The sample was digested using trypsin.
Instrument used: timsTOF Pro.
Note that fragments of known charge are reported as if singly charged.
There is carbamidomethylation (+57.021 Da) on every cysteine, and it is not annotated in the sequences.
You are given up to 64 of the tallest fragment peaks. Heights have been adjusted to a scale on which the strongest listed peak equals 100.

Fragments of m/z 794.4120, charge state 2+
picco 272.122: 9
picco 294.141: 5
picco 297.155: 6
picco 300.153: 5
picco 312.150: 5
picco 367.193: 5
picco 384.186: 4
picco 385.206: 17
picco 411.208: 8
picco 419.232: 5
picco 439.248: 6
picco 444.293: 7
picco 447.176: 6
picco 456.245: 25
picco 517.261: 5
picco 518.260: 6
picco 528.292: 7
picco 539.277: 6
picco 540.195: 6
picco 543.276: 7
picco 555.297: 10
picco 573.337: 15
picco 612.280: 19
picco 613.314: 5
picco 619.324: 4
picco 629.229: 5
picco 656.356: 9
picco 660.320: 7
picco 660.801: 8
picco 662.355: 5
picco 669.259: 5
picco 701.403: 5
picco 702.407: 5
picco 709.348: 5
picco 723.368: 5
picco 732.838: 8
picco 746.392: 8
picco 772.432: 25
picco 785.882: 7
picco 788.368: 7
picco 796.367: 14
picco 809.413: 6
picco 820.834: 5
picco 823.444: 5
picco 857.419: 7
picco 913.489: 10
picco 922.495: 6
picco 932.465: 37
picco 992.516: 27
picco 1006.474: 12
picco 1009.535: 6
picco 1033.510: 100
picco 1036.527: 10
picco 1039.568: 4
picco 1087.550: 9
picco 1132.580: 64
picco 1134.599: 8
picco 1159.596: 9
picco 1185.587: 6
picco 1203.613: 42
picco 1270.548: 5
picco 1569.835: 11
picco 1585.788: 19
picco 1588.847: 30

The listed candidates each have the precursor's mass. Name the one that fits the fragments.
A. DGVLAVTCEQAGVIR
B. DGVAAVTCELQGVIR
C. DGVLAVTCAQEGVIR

C

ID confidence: 99%
Interpreted peaks: {"y9": 1033.510, "y10": 1132.580, "y11": 1203.613, "y8": 932.465, "y7": 772.432, "b5": 456.245, "b4": 385.206, "y5": 573.337, "b3": 272.122, "b7": 656.356, "y4": 444.293, "y9++": 517.261, "b4-H2O": 367.193, "y6": 701.403}